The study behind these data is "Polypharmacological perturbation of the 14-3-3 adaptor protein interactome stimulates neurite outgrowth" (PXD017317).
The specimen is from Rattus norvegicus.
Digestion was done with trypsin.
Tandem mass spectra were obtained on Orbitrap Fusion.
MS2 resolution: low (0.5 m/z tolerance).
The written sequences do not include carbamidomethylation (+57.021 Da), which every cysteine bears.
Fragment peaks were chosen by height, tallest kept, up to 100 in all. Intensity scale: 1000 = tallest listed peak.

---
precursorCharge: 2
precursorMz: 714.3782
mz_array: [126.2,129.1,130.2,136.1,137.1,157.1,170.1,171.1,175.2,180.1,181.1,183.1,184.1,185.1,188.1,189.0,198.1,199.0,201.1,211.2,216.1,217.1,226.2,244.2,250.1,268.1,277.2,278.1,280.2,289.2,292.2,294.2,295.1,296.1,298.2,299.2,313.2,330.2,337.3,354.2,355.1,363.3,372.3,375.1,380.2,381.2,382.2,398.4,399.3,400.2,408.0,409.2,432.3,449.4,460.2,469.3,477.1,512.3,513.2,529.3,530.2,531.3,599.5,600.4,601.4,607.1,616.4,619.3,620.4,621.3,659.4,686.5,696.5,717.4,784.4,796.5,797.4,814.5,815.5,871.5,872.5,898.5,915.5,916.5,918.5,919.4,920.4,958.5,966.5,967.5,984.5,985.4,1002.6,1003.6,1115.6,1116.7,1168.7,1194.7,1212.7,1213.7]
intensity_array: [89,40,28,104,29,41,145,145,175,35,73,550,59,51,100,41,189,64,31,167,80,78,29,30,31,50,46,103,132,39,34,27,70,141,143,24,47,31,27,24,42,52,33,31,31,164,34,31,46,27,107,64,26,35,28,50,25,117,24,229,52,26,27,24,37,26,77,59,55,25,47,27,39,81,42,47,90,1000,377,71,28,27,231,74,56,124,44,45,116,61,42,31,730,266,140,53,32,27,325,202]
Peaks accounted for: y1 = 175.2, y4 = 432.3, y5 = 529.3, y6 = 616.4, y7 = 717.4, y8 = 814.5, y8 2+ = 408.0, y9 = 915.5, y10 = 1002.6, y11 = 1115.6, y12 = 1212.7, b2 = 216.1, b3 = 313.2, y1-H2O = 157.1, y5-NH3 = 512.3, y8-H2O = 796.5, y8-NH3 = 797.4, y9-NH3 = 898.5, y10-H2O = 984.5, y12-H2O = 1194.7, b2-H2O = 198.1, b3-H2O = 295.1, b3-NH3 = 296.1, a2 = 188.1, a8 = 784.4, a9 = 871.5, y5 isotope = 530.2, y8 isotope = 815.5, y9 isotope = 916.5, y10-H2O isotope = 985.4, y10 isotope = 1003.6, y11 isotope = 1116.7, y12 isotope = 1213.7
ID: QSPISTPTSPGSLR
P(correct): 99%
Elemental formula: C60H102N18O22
Monoisotopic mass: 1426.7416 Da
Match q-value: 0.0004
Protein match: Neuronal migration protein doublecortin (Dcx, Q9ESI7)
Protein's organism: Rattus norvegicus
Stretches of unproven order: Q1-S2, G11-L13